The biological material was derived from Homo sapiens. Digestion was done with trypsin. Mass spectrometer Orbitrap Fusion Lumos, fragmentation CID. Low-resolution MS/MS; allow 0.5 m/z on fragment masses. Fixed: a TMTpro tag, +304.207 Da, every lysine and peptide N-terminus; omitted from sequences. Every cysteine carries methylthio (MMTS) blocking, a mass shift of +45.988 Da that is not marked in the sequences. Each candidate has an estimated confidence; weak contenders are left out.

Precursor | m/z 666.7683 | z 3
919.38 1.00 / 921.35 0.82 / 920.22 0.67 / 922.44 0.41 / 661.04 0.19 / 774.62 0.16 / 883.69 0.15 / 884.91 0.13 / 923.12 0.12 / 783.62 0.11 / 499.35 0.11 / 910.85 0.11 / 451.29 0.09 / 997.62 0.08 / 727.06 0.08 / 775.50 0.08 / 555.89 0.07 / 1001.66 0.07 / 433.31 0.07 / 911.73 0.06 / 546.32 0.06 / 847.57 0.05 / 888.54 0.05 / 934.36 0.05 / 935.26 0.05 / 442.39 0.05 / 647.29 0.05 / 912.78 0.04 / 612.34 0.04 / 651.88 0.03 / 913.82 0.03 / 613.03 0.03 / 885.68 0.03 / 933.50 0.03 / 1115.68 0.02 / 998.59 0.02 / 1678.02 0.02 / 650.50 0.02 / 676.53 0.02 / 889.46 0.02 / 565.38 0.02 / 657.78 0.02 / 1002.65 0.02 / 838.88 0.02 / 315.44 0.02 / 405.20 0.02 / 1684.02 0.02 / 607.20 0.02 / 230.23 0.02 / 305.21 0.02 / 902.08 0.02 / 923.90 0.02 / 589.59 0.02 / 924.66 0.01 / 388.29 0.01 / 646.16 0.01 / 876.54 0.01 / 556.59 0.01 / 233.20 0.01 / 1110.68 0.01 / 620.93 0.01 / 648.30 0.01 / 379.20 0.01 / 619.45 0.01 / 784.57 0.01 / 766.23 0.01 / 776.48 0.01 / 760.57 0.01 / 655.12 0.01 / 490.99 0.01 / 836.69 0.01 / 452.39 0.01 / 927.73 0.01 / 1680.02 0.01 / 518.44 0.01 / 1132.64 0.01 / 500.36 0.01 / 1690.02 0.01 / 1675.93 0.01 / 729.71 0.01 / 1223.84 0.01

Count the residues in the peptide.
Length: 9 residues.

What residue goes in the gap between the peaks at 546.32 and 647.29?
The gap comes to 100.97. The residue that fits is threonine (T), residue mass 101.05.

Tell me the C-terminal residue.
Lysine (K).

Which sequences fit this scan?
QLTQLINKK
Conf.: 99%
Also possible: none found

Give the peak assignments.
{"451.29": "y(1)", "883.69": "y(2)", "442.39": "y(2)++", "997.62": "y(3)", "499.35": "y(3)++", "555.89": "y(4)++", "1223.84": "y(5)", "612.34": "y(5)++", "676.53": "y(6)++", "727.06": "y(7)++", "783.62": "y(8)++", "546.32": "b(2)", "647.29": "b(3)", "888.54": "b(5)", "1001.66": "b(6)", "1115.68": "b(7)", "774.62": "b(8)++", "661.04": "parent-H2O+++", "452.39": "y(1) isotope", "648.30": "b(3) isotope", "889.46": "b(5) isotope", "998.59": "y(3) isotope", "1002.65": "b(6) isotope"}

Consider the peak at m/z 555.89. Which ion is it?
That's y(4)++ at m/z 555.89, in other words the last 4 residues (INKK), charge 2+.

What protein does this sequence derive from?
Thyroid receptor-interacting protein 11 (TRIP11, Q15643), residues 805 to 813.